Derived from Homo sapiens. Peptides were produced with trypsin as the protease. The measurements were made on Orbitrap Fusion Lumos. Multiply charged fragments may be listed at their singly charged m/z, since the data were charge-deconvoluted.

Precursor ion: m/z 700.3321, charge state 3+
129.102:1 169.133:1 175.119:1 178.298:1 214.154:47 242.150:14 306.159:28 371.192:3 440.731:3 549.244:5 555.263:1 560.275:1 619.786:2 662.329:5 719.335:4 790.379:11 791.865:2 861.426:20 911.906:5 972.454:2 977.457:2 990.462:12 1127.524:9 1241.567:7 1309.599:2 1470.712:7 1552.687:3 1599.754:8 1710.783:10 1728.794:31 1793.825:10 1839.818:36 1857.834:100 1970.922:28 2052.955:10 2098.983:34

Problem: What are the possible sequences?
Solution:
  [Carbamidomethyl]-ALEEETKNHEAQIQDMR	85%
  something unlisted	15%

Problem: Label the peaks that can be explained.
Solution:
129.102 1 ?
169.133 1 ?
175.119 1 y1
178.298 1 ?
214.154 47 a2
242.150 14 b2
306.159 28 y2
371.192 3 b3
440.731 3 ?
549.244 5 y4
555.263 1 b9^2+
560.275 1 ?
619.786 2 b10^2+
662.329 5 y5
719.335 4 b12^2+
790.379 11 y6
791.865 2 y13-NH3^2+
861.426 20 y7
911.906 5 ?
972.454 2 b8
977.457 2 y16-NH3^2+
990.462 12 y8
1127.524 9 y9
1241.567 7 y10
1309.599 2 b11
1470.712 7 y12
1552.687 3 ?
1599.754 8 y13
1710.783 10 y14-H2O
1728.794 31 y14
1793.825 10 b15
1839.818 36 y15-H2O
1857.834 100 y15
1970.922 28 y16
2052.955 10 ?
2098.983 34 p

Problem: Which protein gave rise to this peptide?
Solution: Myosin-10 (MYH10, P35580), residues 1182 to 1198.

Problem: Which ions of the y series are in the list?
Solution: y1, y2, y4, y5, y6, y7, y8, y9, y10, y12, y13, y14, y15 and y16.

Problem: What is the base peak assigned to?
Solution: The peak at m/z 1857.834 is y15: the last 15 residues (EEETKNHEAQIQDMR), charge 1+.